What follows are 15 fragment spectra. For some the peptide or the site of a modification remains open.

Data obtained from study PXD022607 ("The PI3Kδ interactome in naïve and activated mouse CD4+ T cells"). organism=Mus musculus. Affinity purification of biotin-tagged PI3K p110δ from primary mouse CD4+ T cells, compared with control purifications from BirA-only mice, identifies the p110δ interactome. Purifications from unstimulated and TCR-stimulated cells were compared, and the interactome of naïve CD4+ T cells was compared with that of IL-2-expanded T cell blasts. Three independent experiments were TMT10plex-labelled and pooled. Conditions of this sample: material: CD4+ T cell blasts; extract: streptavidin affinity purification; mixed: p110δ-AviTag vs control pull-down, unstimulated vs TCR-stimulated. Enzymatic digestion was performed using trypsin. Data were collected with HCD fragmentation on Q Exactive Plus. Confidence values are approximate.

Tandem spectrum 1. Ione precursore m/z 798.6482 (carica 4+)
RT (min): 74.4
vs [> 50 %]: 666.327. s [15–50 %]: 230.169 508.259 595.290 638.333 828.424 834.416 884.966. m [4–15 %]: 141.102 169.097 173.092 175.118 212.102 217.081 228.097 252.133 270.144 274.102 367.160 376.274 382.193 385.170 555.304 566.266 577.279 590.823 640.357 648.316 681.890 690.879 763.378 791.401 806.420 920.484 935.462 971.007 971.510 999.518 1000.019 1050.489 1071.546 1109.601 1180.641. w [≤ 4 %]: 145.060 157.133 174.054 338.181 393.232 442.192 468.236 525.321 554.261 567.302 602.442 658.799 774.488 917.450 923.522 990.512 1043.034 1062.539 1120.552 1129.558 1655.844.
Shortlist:
- [TMT6plex]-YDSAPATDGSGTALGW[Dioxidation]TVAWK[TMT6plex]NNYR, highly likely, 90%
Intensity explained: 89%
Peaks accounted for: 175.118 = y_1, 338.181 = y_2, 566.266 = y_4, 923.522 = y_5, 1109.601 = y_6, 555.304 = y_6 2+, 1180.641 = y_7, 590.823 = y_7 2+, 640.357 = y_8 2+, 690.879 = y_9 2+, 1655.844 = y_11, 828.424 = y_11 2+, 884.966 = y_12 2+, 920.484 = y_13 2+, 971.007 = y_14 2+, 999.518 = y_15 2+, 1043.034 = y_16 2+, 1071.546 = y_17 2+, 393.232 = b_1, 508.259 = b_2, 595.290 = b_3, 666.327 = b_4, 763.378 = b_5, 834.416 = b_6, 935.462 = b_7, 1050.489 = b_8, 791.401 = y_10-NH3 2+, 990.512 = y_15-H2O 2+, 1062.539 = y_17-H2O 2+, 1120.552 = y_18-NH3 2+, 577.279 = b_3-H2O, 648.316 = b_4-H2O, 917.450 = b_7-H2O, 638.333 = a_4, 806.420 = a_6, 141.102 = int AP-CO, 145.060 = int GS, 169.097 = int AP, 173.092 = int AT, 217.081 = int TD, 252.133 = int PAT-H2O, 270.144 = int PAT, 274.102 = int DSA, 385.170 = int PATD, 442.192 = int PATDG, 230.169 = cleaved tag, 971.510 = y_14 2+ M+1, 1000.019 = y_15 2+ M+1

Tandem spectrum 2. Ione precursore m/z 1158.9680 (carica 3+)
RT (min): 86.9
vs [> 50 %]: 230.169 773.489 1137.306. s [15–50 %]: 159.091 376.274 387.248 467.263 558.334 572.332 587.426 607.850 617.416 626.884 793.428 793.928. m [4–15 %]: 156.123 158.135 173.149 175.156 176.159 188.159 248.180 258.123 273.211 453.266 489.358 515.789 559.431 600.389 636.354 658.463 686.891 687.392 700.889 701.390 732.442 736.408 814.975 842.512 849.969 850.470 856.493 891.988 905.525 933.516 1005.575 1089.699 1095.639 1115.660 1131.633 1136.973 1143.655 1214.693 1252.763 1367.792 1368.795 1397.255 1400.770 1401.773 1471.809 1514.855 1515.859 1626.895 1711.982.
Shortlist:
- [TMT6plex]-K[TMT6plex]ADC[Carbamidomethyl]PIAWANLM[Oxidation]LFDYK[TMT6plex]DQLK[TMT6plex] as its M+2 isotope, highly likely, 90%
- [TMT6plex]-K[TMT6plex]ADC[Carbamidomethyl]PIAWAN[Deamidated]LM[Oxidation]LFDYK[TMT6plex]DQLK[TMT6plex] as its M+1 isotope, less likely, 5%
The 1 Da shift has two readings: isotope or deamidation.
Intensity explained: 83%
Peaks accounted for for the first candidate: 376.274 = y_1, 489.358 = y_2, 617.416 = y_3, 732.442 = y_4, 1089.699 = y_5, 1252.763 = y_6, 626.884 = y_6 2+, 1367.792 = y_7, 1514.855 = y_8, 587.426 = b_1, 658.463 = b_2, 773.489 = b_3, 387.248 = b_3 2+, 933.516 = b_4, 467.263 = b_4 2+, 515.789 = b_5 2+, 1143.655 = b_6, 572.332 = b_6 2+, 1214.693 = b_7, 607.850 = b_7 2+, 1400.770 = b_8, 700.889 = b_8 2+, 1471.809 = b_9, 736.408 = b_9 2+, 793.428 = b_10 2+, 849.969 = b_11 2+, 600.389 = y_3-NH3, 559.431 = a_1, 905.525 = a_4, 1115.660 = a_6, 1136.973 = p-CH4SO 3+, 258.123 = int AW, 636.354 = int DYK[TMT6plex], 159.091 = immonium W, 230.169 = cleaved tag, 701.390 = b_8 2+ M+1, 793.928 = b_10 2+ M+1, 850.470 = b_11 2+ M+1, 1137.306 = p-CH4SO 3+ M+1, 1368.795 = y_7 M+1, 1401.773 = b_8 M+1, 1515.859 = y_8 M+1

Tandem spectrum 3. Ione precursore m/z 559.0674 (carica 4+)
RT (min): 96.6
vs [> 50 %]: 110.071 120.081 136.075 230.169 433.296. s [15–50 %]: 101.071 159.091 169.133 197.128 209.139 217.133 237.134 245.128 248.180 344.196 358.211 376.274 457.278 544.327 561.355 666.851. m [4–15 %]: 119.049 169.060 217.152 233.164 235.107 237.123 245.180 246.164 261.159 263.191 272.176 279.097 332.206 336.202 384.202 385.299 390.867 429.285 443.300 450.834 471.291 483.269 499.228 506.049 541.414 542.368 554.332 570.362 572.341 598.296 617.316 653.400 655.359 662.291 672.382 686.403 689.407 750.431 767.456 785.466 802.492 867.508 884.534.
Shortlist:
- VPFILTYDFVHVIQQGK[TMT6plex], almost certain, 99%
Intensity explained: 81%
Peaks accounted for: 376.274 = y_1, 433.296 = y_2, 217.152 = y_2 2+, 561.355 = y_3, 689.407 = y_4, 802.492 = y_5, 197.128 = b_2, 344.196 = b_3, 457.278 = b_4, 570.362 = b_5, 666.851 = b_11 2+, 544.327 = y_3-NH3, 672.382 = y_4-NH3, 785.466 = y_5-NH3, 884.534 = y_6-NH3, 653.400 = b_6-H2O, 169.133 = a_2, 429.285 = a_4, 542.368 = a_5, 209.139 = int VH-CO, 217.133 = int PF-CO, 233.164 = int FI-CO, 237.134 = int VH, 245.128 = int PF, 261.159 = int FI, 279.097 = int YD, 336.202 = int VHV, 358.211 = int PFI, 384.202 = int FVH, 483.269 = int FVHV, 499.228 = int DFVH, 572.341 = int PFILT, 101.071 = immonium Q, 110.071 = immonium H, 120.081 = immonium F, 136.075 = immonium Y, 230.169 = cleaved tag

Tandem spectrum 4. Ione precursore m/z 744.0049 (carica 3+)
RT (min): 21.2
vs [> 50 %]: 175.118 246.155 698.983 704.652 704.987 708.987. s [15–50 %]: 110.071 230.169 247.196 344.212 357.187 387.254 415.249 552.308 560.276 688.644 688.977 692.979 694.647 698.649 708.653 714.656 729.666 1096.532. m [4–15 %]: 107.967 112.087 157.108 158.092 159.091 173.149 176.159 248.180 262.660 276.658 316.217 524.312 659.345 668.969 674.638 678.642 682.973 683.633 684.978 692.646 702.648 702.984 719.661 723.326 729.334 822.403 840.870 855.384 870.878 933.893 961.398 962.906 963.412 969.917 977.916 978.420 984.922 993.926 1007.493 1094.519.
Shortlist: not identified

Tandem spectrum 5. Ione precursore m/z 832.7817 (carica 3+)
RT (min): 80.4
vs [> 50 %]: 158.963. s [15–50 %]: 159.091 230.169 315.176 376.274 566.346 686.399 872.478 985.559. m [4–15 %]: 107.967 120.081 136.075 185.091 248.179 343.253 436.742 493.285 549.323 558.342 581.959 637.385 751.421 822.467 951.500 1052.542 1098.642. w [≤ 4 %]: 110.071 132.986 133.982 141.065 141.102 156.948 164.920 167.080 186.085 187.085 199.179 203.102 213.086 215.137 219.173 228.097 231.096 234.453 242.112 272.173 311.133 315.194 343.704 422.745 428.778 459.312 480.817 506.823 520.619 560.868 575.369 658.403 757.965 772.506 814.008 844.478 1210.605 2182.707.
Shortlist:
- [TMT6plex]-INTQWLLTSGTTEANAW[Trp->Kynurenin]K[TMT6plex], highly likely, 90%
Intensity explained: 52%
Peaks accounted for: 376.274 = y_1, 566.346 = y_2, 637.385 = y_3, 751.421 = y_4, 822.467 = y_5, 951.500 = y_6, 1052.542 = y_7, 1210.605 = y_9, 343.253 = b_1, 558.342 = b_3, 686.399 = b_4, 872.478 = b_5, 985.559 = b_6, 1098.642 = b_7, 549.323 = y_2-NH3, 658.403 = a_4, 844.478 = a_5, 185.091 = int TT-H2O, 186.085 = int AN, 203.102 = int TT, 213.086 = int TE-H2O, 215.137 = int LT, 231.096 = int TE, 159.091 = immonium W, 230.169 = cleaved tag

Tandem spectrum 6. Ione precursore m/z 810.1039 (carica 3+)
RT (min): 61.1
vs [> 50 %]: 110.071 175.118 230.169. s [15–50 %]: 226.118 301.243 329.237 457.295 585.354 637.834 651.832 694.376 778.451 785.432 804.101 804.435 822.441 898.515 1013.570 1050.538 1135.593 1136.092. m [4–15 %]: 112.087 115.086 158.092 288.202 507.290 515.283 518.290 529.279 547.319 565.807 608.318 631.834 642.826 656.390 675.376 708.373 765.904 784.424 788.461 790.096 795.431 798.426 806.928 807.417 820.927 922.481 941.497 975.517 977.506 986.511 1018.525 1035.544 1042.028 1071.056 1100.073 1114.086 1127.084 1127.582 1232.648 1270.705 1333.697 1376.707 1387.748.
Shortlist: not identified

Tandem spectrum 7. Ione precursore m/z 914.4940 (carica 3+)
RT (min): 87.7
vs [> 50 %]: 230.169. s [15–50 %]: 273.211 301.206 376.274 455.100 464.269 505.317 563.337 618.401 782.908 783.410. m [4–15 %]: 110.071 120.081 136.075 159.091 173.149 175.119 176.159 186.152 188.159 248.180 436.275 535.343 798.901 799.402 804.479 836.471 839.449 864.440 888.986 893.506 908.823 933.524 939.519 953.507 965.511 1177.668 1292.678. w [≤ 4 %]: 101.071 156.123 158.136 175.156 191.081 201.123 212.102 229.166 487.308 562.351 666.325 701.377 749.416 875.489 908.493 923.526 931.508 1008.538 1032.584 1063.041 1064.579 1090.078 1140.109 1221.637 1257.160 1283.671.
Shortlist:
- [TMT6plex]-AYVWDNNK[TMT6plex]DLVEW[Dioxidation]LEK[TMT6plex], highly likely, 90%
Intensity explained: 73%
Peaks accounted for: 376.274 = y_1, 505.317 = y_2, 618.401 = y_3, 836.471 = y_4, 965.511 = y_5, 1064.579 = y_6, 1177.668 = y_7, 1292.678 = y_8, 939.519 = y_11 2+, 1090.078 = y_13 2+, 301.206 = b_1, 464.269 = b_2, 563.337 = b_3, 749.416 = b_4, 864.440 = b_5, 782.908 = b_9 2+, 839.449 = b_10 2+, 888.986 = b_11 2+, 953.507 = b_12 2+, 487.308 = y_2-H2O, 273.211 = a_1, 436.275 = a_2, 535.343 = a_3, 908.493 = p-H2O 3+, 908.823 = p-NH3 3+, 701.377 = int DNNK[TMT6plex], 136.075 = immonium Y, 159.091 = immonium W, 230.169 = cleaved tag, 783.410 = b_9 2+ M+1

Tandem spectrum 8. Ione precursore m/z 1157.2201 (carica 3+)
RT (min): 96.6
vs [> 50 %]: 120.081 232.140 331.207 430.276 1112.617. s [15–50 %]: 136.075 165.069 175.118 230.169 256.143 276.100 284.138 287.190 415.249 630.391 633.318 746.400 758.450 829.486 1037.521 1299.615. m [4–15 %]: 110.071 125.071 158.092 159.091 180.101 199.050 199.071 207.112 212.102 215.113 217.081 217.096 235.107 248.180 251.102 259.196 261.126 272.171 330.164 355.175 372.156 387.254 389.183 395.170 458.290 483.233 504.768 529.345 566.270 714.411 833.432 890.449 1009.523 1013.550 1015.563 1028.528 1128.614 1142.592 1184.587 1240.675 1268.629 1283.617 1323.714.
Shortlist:
- [TMT6plex]-GQW[Dioxidation]LSGFFDYGSFSEIM[Oxidation]QPWAQTVVVGR, highly likely, 90%
Intensity explained: 85%
Peaks accounted for: 175.118 = y_1, 232.140 = y_2, 331.207 = y_3, 430.276 = y_4, 529.345 = y_5, 630.391 = y_6, 758.450 = y_7, 829.486 = y_8, 1015.563 = y_9, 1112.617 = y_10, 1240.675 = y_11, 287.190 = b_1, 415.249 = b_2, 633.318 = b_3, 746.400 = b_4, 833.432 = b_5, 890.449 = b_6, 1037.521 = b_7, 1184.587 = b_8, 1299.615 = b_9, 158.092 = y_1-NH3, 215.113 = y_2-NH3, 1323.714 = y_12-CH4SO, 259.196 = a_1, 387.254 = a_2, 1009.523 = a_7, 199.071 = int SE-H2O, 207.112 = int SF-CO, 217.081 = int SE, 217.096 = int SF-H2O, 235.107 = int SF, 256.143 = int PW-CO, 261.126 = int IM[Oxidation], 276.100 = int M[Oxidation]Q, 284.138 = int PW, 330.164 = int SEI, 355.175 = int PWA, 389.183 = int IM[Oxidation]Q, 483.233 = int QPWA, 120.081 = immonium F, 136.075 = immonium Y, 159.091 = immonium W, 230.169 = cleaved tag

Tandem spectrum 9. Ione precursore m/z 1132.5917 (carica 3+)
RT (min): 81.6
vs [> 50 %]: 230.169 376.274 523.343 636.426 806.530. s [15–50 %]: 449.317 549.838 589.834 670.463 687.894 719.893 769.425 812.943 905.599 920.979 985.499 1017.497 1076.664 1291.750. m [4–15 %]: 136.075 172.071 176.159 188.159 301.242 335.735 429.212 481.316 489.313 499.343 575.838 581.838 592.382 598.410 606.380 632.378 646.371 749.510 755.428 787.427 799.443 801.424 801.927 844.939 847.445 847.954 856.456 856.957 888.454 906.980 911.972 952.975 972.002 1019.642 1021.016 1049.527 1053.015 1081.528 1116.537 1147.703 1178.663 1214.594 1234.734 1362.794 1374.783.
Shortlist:
- [TMT6plex]-MK[TMT6plex]PLWIMY[Phospho]SSEEAGSAGNVGIIFK[TMT6plex], highly likely, 95%
Intensity explained: 58%
Peaks accounted for: 376.274 = y_1, 523.343 = y_2, 636.426 = y_3, 749.510 = y_4, 806.530 = y_5, 905.599 = y_6, 1019.642 = y_7, 1076.664 = y_8, 1147.703 = y_9, 1234.734 = y_10, 1291.750 = y_11, 1362.794 = y_12, 801.424 = b_8 2+, 844.939 = b_9 2+, 888.454 = b_10 2+, 952.975 = b_11 2+, 1017.497 = b_12 2+, 1053.015 = b_13 2+, 1081.528 = b_14 2+, 1116.537 = b_15-NH3 2+, 172.071 = int GN, 136.075 = immonium Y, 230.169 = cleaved tag, 801.927 = b_8 2+ M+1

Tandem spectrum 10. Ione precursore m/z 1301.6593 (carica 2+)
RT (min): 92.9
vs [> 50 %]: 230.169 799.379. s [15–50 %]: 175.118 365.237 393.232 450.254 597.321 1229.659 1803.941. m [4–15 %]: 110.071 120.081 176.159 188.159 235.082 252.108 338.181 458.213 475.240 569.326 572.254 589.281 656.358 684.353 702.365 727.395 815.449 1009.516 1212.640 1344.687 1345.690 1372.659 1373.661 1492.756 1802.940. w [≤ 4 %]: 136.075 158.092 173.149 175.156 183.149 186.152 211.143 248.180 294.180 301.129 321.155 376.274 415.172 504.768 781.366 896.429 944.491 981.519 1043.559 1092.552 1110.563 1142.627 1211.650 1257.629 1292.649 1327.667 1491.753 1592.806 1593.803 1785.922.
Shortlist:
- [TMT6plex]-YGFSDPLTFN[Deamidated]SVVELINHYR as its M+1 isotope, highly likely, 90%
Intensity explained: 93%
Peaks accounted for: 175.118 = y_1, 338.181 = y_2, 475.240 = y_3, 589.281 = y_4, 702.365 = y_5, 815.449 = y_6, 944.491 = y_7, 1043.559 = y_8, 1142.627 = y_9, 1229.659 = y_10, 1344.687 = y_11, 1491.753 = y_12, 1592.806 = y_13, 1802.940 = y_15, 393.232 = b_1, 450.254 = b_2, 597.321 = b_3, 684.353 = b_4, 799.379 = b_5, 896.429 = b_6, 1009.516 = b_7, 1110.563 = b_8, 1257.629 = b_9, 1372.659 = b_10, 158.092 = y_1-NH3, 321.155 = y_2-NH3, 458.213 = y_3-NH3, 572.254 = y_4-NH3, 1211.650 = y_10-H2O, 1212.640 = y_10-NH3, 1327.667 = y_11-NH3, 1785.922 = y_15-NH3, 781.366 = b_5-H2O, 1092.552 = b_8-H2O, 365.237 = a_1, 569.326 = a_3, 656.358 = a_4, 981.519 = a_7, 1292.649 = p-NH3 2+, 183.149 = int PL-CO, 211.143 = int PL, 252.108 = int NH, 301.129 = int HY, 415.172 = int NHY, 110.071 = immonium H, 120.081 = immonium F, 136.075 = immonium Y, 230.169 = cleaved tag, 1345.690 = y_11 M+1, 1373.661 = b_10 M+1, 1492.756 = y_12 M+1, 1593.803 = y_13 M+1, 1803.941 = y_15 M+1

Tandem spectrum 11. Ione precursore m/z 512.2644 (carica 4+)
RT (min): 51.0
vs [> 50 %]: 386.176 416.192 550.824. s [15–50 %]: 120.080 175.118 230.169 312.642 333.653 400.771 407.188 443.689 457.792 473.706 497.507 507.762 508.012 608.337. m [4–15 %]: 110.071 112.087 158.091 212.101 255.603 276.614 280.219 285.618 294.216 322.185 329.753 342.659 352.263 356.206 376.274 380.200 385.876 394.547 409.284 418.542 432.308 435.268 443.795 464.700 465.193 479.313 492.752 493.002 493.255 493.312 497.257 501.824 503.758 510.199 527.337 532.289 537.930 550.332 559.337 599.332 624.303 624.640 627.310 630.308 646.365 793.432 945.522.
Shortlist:
- [TMT6plex]-K[TMT6plex]VNNADDFPNLFR with a calcium ion in place of two protons (+37.947 Da) (unlocalised), highly likely, 90%
Peaks accounted for: 175.118 = y_1, 322.185 = y_2, 435.268 = y_3, 646.365 = y_5, 793.432 = y_6, 473.706 = y_7 2+, 294.216 = b_1 2+, 400.771 = b_3 2+, 457.792 = b_4 2+, 493.312 = b_5 2+, 550.824 = b_6 2+, 627.310 = b_7 2+, 158.091 = y_1-NH3, 532.289 = y_4-NH3, 464.700 = y_7-H2O 2+, 465.193 = y_7-NH3 2+, 507.762 = p-H2O 4+, 508.012 = p-NH3 4+, 112.087 = immonium R-NH3, 120.080 = immonium F, 230.169 = cleaved tag

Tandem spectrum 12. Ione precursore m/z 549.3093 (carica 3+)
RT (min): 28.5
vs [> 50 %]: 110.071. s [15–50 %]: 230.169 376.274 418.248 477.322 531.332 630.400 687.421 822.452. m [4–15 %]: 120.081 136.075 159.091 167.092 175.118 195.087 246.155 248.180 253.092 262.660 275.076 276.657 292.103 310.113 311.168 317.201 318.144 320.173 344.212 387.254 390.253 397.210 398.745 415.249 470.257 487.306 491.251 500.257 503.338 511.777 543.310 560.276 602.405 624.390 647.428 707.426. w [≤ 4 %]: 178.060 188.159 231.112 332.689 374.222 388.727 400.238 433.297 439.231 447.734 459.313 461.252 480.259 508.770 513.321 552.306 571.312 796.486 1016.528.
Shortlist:
- [TMT6plex]-STLVGHDT[Dehydrated]FTK[TMT6plex], highly likely, 85%
Intensity explained: 71%
Peaks accounted for: 376.274 = y_1, 477.322 = y_2, 624.390 = y_3, 707.426 = y_4, 822.452 = y_5, 480.259 = y_6 2+, 1016.528 = y_7, 508.770 = y_7 2+, 317.201 = b_1, 418.248 = b_2, 531.332 = b_3, 630.400 = b_4, 687.421 = b_5, 470.257 = b_7 2+, 511.777 = b_8 2+, 459.313 = y_2-H2O, 500.257 = y_7-NH3 2+, 400.238 = b_2-H2O, 513.321 = b_3-H2O, 461.252 = b_7-H2O 2+, 390.253 = a_2, 503.338 = a_3, 602.405 = a_4, 543.310 = p-H2O 3+, 167.092 = int GH-CO, 195.087 = int GH, 231.112 = int T[Dehydrated]F, 253.092 = int HD, 310.113 = int GHD, 110.071 = immonium H, 120.081 = immonium F, 230.169 = cleaved tag

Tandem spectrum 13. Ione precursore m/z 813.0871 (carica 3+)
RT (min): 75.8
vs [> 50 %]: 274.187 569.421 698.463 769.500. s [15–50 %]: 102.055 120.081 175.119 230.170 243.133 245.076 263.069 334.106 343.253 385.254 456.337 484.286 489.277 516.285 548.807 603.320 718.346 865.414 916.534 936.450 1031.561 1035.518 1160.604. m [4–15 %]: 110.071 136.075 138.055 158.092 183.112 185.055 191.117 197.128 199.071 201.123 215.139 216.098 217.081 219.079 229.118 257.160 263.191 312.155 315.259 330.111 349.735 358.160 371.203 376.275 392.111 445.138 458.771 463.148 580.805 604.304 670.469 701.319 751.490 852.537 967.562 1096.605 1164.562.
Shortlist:
- [TMT6plex]-LLLEAM[Oxidation]DELEVAFNN[Deamidated]TNVR, about even, 55%
- [TMT6plex]-LLLEAM[Oxidation]DELEVAFN[Deamidated]NTNVR, about even, 40%
Localization is not certain.
Peaks accounted for for the first candidate: 175.119 = y_1, 274.187 = y_2, 489.277 = y_4, 604.304 = y_5, 718.346 = y_6, 865.414 = y_7, 936.450 = y_8, 1035.518 = y_9, 1164.562 = y_10, 343.253 = b_1, 456.337 = b_2, 569.421 = b_3, 698.463 = b_4, 769.500 = b_5, 916.534 = b_6, 1031.561 = b_7, 1160.604 = b_8, 158.092 = y_1-NH3, 257.160 = y_2-NH3, 371.203 = y_3-NH3, 701.319 = y_6-NH3, 751.490 = b_5-H2O, 852.537 = b_6-CH4SO, 967.562 = b_7-CH4SO, 1096.605 = b_8-CH4SO, 315.259 = a_1, 670.469 = a_4, 199.071 = int N[Deamidated]T-H2O, 201.123 = int EV-CO, 215.139 = int LE-CO, 216.098 = int TN, 217.081 = int N[Deamidated]T, 219.079 = int AM[Oxidation], 229.118 = int EV, 243.133 = int LE, 245.076 = int DE, 263.069 = int M[Oxidation]D, 334.106 = int AM[Oxidation]D, 358.160 = int DEL, 392.111 = int M[Oxidation]DE, 463.148 = int EAM[Oxidation]D, 102.055 = immonium E, 120.081 = immonium F, 230.170 = cleaved tag

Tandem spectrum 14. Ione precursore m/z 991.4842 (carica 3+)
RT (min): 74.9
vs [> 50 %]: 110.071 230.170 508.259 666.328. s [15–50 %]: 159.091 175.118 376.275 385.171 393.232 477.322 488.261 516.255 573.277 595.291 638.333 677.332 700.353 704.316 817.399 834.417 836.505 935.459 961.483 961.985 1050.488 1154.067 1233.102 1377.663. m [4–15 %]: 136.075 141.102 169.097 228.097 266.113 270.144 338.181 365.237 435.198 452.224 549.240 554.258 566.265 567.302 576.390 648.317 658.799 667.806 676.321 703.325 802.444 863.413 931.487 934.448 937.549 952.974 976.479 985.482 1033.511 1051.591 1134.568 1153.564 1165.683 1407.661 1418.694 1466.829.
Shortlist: no confident match

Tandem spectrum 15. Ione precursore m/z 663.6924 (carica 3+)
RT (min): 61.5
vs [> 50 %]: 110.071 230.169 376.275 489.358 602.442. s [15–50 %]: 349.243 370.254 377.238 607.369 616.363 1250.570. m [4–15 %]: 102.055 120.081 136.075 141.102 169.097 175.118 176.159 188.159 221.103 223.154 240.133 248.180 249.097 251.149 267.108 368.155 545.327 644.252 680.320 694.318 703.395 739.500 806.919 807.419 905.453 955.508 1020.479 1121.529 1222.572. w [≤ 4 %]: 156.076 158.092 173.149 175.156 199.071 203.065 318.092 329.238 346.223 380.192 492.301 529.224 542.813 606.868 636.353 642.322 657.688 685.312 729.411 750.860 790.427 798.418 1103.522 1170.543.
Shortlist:
- [TMT6plex]-FPAASSDN[Deamidated]TEHLIK[TMT6plex], almost certain, 99%
Intensity explained: 85%
Peaks accounted for: 376.275 = y_1, 489.358 = y_2, 602.442 = y_3, 739.500 = y_4, 370.254 = y_4 2+, 542.813 = y_7 2+, 806.919 = y_13 2+, 377.238 = b_1, 545.327 = b_3, 616.363 = b_4, 703.395 = b_5, 790.427 = b_6, 905.453 = b_7, 1020.479 = b_8, 1121.529 = b_9, 1250.570 = b_10, 694.318 = b_11 2+, 750.860 = b_12 2+, 1103.522 = b_9-H2O, 685.312 = b_11-H2O 2+, 349.243 = a_1, 1222.572 = a_10, 657.688 = p-H2O 3+, 141.102 = int PA-CO, 169.097 = int PA, 203.065 = int SD, 223.154 = int HL-CO, 240.133 = int PAA, 249.097 = int EH-H2O, 251.149 = int HL, 267.108 = int EH, 318.092 = int SDN[Deamidated], 368.155 = int TEH, 380.192 = int EHL, 529.224 = int PAASSD, 102.055 = immonium E, 110.071 = immonium H, 120.081 = immonium F, 230.169 = cleaved tag, 807.419 = y_13 2+ M+1